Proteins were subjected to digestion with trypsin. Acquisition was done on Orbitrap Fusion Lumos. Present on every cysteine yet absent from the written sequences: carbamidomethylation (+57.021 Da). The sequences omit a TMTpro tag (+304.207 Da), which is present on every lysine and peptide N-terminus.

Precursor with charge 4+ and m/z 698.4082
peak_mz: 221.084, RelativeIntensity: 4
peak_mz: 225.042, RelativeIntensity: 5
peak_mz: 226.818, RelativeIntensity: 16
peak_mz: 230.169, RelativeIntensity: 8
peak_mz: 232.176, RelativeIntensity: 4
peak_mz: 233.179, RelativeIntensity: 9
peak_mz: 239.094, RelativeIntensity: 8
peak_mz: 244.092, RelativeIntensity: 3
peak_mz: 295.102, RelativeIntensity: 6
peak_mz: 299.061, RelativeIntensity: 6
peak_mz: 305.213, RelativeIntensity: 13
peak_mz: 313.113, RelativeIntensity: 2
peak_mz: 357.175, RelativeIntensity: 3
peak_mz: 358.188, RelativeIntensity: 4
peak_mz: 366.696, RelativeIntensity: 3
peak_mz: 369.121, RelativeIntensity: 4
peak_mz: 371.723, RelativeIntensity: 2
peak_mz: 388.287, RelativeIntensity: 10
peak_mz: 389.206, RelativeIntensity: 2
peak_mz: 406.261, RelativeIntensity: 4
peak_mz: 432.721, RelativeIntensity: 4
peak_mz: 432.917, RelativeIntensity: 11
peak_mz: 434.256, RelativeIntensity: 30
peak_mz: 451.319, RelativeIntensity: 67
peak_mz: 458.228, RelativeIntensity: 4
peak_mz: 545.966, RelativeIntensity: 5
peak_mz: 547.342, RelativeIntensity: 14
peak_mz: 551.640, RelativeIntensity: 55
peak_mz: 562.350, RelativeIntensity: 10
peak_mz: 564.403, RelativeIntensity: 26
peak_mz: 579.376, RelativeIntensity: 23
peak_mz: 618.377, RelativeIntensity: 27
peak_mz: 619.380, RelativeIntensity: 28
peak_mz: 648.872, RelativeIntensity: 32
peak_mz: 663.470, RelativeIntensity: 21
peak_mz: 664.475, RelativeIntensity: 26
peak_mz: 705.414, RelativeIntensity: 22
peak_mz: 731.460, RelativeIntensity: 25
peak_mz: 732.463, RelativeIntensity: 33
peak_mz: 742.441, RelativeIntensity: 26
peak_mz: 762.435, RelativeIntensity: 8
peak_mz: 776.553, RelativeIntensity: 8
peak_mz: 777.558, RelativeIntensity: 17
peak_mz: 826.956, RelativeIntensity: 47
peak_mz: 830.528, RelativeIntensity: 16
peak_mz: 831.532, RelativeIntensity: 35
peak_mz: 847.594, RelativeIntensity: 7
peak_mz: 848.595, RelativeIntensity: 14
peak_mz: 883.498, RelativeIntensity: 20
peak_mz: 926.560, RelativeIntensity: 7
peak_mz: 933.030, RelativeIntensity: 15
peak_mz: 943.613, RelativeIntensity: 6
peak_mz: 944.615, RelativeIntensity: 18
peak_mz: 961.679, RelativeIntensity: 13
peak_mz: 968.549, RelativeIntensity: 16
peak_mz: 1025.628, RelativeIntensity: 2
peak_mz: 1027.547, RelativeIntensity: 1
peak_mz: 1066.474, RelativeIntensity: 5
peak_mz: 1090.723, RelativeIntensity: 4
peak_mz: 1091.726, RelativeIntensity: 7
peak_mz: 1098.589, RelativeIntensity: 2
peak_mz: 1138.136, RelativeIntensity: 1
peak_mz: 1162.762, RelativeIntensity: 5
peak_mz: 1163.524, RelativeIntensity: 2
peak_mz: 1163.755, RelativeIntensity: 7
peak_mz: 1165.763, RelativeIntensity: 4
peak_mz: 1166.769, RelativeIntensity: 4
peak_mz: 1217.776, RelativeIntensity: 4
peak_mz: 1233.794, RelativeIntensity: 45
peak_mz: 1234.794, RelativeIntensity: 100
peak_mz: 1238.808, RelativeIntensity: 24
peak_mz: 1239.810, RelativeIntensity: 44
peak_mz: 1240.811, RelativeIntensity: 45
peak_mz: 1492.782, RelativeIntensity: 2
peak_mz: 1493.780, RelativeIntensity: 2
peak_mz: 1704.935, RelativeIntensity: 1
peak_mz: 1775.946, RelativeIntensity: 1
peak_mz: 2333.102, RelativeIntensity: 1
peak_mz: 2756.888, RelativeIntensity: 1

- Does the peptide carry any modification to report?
  No.

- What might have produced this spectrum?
  1) ESTQNKLNEIVAIYQK 99%

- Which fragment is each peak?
  305.213,intact tag
357.175,LNE internal
371.723,y3^2+
406.261,a1
434.256,b1
451.319,y1
562.350,y2-17
579.376,y2
648.872,b6^2+
705.414,b7^2+
742.441,y3
762.435,b8^2+
826.956,b9^2+
883.498,b10^2+
926.560,y5
933.030,b11^2+
968.549,b12^2+
1025.628,y6

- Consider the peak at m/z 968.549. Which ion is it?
  The ion b12^2+ accounts for m/z 968.549: the first 12 residues (ESTQNKLNEIVA), charge 2+.